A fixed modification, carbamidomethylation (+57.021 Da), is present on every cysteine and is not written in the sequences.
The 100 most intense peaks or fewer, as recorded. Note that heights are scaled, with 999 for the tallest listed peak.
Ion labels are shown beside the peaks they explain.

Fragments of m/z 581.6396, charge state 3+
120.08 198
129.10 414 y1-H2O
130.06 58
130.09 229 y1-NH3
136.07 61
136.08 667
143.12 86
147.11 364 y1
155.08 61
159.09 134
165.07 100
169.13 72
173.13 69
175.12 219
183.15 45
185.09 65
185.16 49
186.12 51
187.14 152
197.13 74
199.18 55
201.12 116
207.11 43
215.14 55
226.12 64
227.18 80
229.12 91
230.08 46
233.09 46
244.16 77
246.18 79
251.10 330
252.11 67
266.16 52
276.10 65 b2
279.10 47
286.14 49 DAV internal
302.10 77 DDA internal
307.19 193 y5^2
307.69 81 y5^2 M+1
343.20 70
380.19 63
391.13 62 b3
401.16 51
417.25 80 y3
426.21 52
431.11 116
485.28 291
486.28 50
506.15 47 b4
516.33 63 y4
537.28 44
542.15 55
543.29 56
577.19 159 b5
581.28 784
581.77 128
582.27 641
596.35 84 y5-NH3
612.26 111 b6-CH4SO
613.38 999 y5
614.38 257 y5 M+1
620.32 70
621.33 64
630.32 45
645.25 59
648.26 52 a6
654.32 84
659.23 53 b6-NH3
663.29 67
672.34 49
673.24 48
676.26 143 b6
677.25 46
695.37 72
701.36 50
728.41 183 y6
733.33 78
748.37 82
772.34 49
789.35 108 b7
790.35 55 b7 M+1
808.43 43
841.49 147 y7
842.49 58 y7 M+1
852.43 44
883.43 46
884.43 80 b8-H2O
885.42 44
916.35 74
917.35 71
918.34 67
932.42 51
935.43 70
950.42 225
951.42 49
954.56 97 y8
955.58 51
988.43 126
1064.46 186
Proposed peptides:
* M(+15.99)QDDAVIILDPVNRK [very strong]
Calculated mass: 1741.9033 Da; Precursor mass error: -3.6 ppm; Intensity explained: 36%; Residues whose order the peaks leave open: M1-Q2, N13-R14

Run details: enzyme=trypsin. Which instrument and fragmentation? Q Exactive and HCD.